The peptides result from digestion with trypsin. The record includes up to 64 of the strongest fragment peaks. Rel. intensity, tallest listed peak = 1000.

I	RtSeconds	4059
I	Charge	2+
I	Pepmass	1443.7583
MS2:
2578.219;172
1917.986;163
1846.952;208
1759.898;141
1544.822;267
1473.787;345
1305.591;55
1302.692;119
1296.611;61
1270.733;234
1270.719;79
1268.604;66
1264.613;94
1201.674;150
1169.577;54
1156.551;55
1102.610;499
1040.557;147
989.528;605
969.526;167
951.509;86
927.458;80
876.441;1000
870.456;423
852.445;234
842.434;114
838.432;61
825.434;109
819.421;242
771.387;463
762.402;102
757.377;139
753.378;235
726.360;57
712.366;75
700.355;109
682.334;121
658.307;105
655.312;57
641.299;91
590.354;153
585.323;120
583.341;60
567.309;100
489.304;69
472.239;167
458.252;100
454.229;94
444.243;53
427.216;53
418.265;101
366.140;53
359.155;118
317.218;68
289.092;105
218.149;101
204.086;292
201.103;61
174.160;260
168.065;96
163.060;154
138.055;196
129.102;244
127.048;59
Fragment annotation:
218.149 y2 +AK
317.218 y3 +V
418.265 y4 +T
489.304 y5 +A
590.354 y6 +T
762.402 y8 +GD
819.421 y9 +G
876.441 y10 +G
989.528 y11 +I
1102.610 y12 +I
1201.674 y13 +V
1473.787 y16 +GNT
1544.822 y17 +A
1759.898 y19 +SQ
1846.952 y20 +S
1917.986 y21 +A
359.155 b4
472.239 b5 +L
585.323 b6 +L
700.355 b7 +D
771.387 b8 +A
870.456 b9 +V
969.526 b10 +V
1040.557 b11 +A
129.102 y1-H2O
454.229 b5-H2O
567.309 b6-H2O
682.334 b7-H2O
753.378 b8-H2O
852.445 b9-H2O
951.509 b10-H2O
444.243 a5
Rank 1: GTEALLDAVVASSQAGNTVIIGGGDTATVAK
Est. probability: 99%
Precursor mass error: +1.3 ppm; Bond coverage: 22 of 30